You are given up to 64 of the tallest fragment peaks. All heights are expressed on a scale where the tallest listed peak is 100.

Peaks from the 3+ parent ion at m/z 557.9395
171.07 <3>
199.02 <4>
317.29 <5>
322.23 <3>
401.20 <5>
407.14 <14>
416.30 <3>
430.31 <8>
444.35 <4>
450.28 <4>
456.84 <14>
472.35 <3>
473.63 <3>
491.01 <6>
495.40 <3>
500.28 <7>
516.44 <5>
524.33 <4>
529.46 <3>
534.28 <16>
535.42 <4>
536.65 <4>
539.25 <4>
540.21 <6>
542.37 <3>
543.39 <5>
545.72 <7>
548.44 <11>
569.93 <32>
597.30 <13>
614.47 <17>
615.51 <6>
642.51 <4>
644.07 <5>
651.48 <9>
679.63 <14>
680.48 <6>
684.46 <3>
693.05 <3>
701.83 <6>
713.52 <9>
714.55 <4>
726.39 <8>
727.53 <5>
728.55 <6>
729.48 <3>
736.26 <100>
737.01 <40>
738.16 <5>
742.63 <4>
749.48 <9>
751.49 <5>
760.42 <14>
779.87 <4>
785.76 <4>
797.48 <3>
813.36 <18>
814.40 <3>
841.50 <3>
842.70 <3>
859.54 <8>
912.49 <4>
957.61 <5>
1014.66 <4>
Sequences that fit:
1. LGVTYPEVSEM(+15.99)QFR, probability 0.99
Modifications: oxidation on M11 | Precursor mass error: -0.4 ppm | Share of listed intensity explained: 38% | Backbone bonds with an ion: 12 of 13 | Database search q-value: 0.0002 | Order not fixed by the main ion series: P6-E7
Peak annotations: {"b2": 171.07, "y2": 322.23, "y6++": 407.14, "b8++": 430.31, "y3": 450.28, "y7++": 456.84, "b5": 534.28, "b5 13C": 535.42, "y9++": 569.93, "y4": 597.30, "y10++": 651.48, "y11++": 701.83, "y5": 726.39, "y5 13C": 727.53, "b13++": 749.48, "y12++": 751.49, "b7": 760.42, "y13++": 779.87, "y6": 813.36, "y6 13C": 814.40, "b8-H2O": 841.50, "b8": 859.54, "y7": 912.49}

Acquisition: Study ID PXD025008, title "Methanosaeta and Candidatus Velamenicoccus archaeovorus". The sample: run type: fraction series; organism: Methanosaeta and Candidatus Velamenicoccus archaeovorus (enrichment culture); material: cells; medium: methanogenic medium with limonene as carbon source; extract: 10 000 S pellet (10kS cells); fraction: gel slice 02. Protease used: trypsin. Data were collected with CID fragmentation on LTQ Orbitrap Velos. Fragments were measured at unit resolution, so match them within 0.5 m/z.